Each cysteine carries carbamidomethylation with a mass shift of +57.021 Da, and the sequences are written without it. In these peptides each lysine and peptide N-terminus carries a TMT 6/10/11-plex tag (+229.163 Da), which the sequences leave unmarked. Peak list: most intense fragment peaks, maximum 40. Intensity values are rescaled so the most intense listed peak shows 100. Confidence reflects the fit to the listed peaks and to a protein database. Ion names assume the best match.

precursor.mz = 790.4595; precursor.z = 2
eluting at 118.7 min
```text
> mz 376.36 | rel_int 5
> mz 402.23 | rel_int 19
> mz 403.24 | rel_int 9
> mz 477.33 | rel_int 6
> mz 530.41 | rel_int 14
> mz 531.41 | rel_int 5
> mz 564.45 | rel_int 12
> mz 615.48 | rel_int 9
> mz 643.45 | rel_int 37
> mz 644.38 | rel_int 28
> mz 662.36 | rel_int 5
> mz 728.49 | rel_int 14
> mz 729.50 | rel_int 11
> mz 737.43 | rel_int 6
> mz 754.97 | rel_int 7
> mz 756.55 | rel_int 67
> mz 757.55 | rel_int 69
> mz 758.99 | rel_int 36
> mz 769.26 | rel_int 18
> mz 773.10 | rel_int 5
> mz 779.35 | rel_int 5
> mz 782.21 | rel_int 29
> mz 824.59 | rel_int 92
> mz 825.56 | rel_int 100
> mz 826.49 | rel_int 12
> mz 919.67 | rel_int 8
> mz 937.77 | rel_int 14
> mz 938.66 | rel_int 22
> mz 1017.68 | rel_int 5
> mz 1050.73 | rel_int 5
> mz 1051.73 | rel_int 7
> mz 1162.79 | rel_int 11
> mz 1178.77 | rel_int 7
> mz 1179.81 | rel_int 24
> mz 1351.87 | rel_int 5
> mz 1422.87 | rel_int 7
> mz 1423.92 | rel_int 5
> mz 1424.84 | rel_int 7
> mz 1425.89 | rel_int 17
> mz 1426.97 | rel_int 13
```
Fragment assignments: y1 (376.36), b2 (402.23), y2 (477.33), b3 (530.41), b3 isotope (531.41), y3 (564.45), a4 (615.48), b4 (643.45), a5 (728.49), b5 (756.55), y5 (824.59), a6 (825.56), y6-H2O (919.67), y6 (937.77), y7 (1050.73), y8 (1178.77)
Likeliest peptide: GDQLIPYSTK
Probability correct: 99%
Elemental formula: C66[13C]8H120N14[15N]2O21 | Monoisotopic mass: 1578.9023 Da | Precursor error: +1.4 ppm | Matched intensity: 53% | Bonds covered: 7 of 9 | Source protein: Transmembrane protein 43 (Tmem43, Q9DBS1) | Location: 269-278 | Species: Mus musculus | Order not shown by the fragments: G1-D2, P6-Y7

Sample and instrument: The sample was obtained from Mus musculus. Recorded for this sample: strain: NIH3T3; material: cell lysate; extract: biotinylated 20(S)-hydroxycholesterol probe pulldown; method: TMT10plex labelling, real-time search. Digestion was done with trypsin. MS2 fragmentation method: CID. Expect fragment mass errors of up to 0.5 m/z.